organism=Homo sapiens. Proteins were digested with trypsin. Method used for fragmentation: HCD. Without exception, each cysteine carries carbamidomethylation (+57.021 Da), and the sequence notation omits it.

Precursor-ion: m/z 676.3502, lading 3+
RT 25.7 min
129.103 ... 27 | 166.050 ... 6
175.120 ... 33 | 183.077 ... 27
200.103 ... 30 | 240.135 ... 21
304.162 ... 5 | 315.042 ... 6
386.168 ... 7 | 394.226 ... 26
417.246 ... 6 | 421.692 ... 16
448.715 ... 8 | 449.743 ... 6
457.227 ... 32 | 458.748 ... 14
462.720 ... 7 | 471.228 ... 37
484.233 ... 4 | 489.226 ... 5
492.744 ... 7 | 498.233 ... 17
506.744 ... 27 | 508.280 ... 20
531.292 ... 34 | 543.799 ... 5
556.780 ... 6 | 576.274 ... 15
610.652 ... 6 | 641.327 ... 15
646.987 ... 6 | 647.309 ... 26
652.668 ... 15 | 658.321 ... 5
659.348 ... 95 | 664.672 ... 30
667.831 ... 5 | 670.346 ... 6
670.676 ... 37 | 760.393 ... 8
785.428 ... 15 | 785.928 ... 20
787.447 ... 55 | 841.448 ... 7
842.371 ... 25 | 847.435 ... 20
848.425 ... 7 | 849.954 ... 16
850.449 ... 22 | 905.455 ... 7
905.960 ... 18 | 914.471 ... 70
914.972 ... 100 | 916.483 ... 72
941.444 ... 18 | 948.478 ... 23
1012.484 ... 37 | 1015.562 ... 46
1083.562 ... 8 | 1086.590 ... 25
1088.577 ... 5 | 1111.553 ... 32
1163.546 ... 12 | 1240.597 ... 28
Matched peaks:
- y1, 175.120
- y2, 304.162
- y3, 417.246
- y4, 531.292
- y5, 659.348
- y6, 787.447
- y6++, 394.226
- y7, 916.483
- y7++, 458.748
- y8, 1015.562
- y8++, 508.280
- y9, 1086.590
- y9++, 543.799
- y13++, 785.428
- y14++, 849.954
- y15++, 914.471
- y16+++, 652.668
- b2, 200.103
- b7, 842.371
- b7++, 421.692
- b8, 941.444
- b8++, 471.228
- b9, 1012.484
- b9++, 506.744
- b10, 1111.553
- b11, 1240.597
- y7-H2O++, 449.743
- y15-H2O++, 905.455
- y15-NH3++, 905.960
- b2-NH3, 183.077
- b8-NH3++, 462.720
- b9-NH3++, 498.233
- a10, 1083.562
- precursor-H2O+++, 670.346
- precursor-NH3+++, 670.676
- y13++ iso1, 785.928
- y14++ iso1, 850.449
- y15++ iso1, 914.972
Best candidate: AQEENRNVAVEKQNLER
Reliability: high
Modifications: none; Chemical formula: C82H139N29O31; Precursor error: +4.7 ppm; Explained intensity: 77%; Bond coverage: 14 of 16; Precursor neutral mass: 2026.029 Da; Order not fixed by the main ion series: N5-N7